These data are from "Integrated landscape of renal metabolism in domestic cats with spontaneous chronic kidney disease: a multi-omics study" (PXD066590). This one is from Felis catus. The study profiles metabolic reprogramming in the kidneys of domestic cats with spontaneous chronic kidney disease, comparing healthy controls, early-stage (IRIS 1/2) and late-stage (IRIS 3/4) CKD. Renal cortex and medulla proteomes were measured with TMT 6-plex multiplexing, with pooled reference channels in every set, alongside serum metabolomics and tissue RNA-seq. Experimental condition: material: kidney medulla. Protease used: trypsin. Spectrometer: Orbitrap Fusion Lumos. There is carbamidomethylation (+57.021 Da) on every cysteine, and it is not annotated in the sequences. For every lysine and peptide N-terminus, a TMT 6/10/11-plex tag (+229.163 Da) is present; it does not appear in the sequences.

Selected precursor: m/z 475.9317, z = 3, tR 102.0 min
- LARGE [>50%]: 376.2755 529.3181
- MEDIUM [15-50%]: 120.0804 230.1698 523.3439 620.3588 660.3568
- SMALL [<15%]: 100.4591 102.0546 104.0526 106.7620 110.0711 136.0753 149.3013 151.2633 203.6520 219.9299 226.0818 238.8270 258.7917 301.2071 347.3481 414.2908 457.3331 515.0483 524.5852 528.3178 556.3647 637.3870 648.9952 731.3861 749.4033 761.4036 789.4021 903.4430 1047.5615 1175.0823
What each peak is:
- 102.0546: Imm-E
- 104.0526: Imm-M
- 120.0804: Imm-F
- 230.1698: intact tag
- 301.2071: b1
- 376.2755: y1
- 414.2908: b2
- 523.3439: y2
- 529.3181: b3
- 620.3588: y3-NH3
- 637.3870: y3
- 660.3568: b4
- 749.4033: y4-NH3
- 761.4036: a5
- 789.4021: b5
- 903.4430: b6
Top candidate: ALDMENFK (prob. 99%)
Mods: only the fixed ones; Theoretical neutral mass: 1424.7739 Da; Precursor mass error: -0.5 ppm; Share of listed intensity explained: 82%; Bonds covered: 7 of 7; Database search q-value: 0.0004; Source protein: Inter-alpha-trypsin inhibitor heavy chain 2 (ITIH2, A0ABI7Y5K4); Location: 159-166; Organism: Felis catus; Precursor neutral mass: 1424.773 Da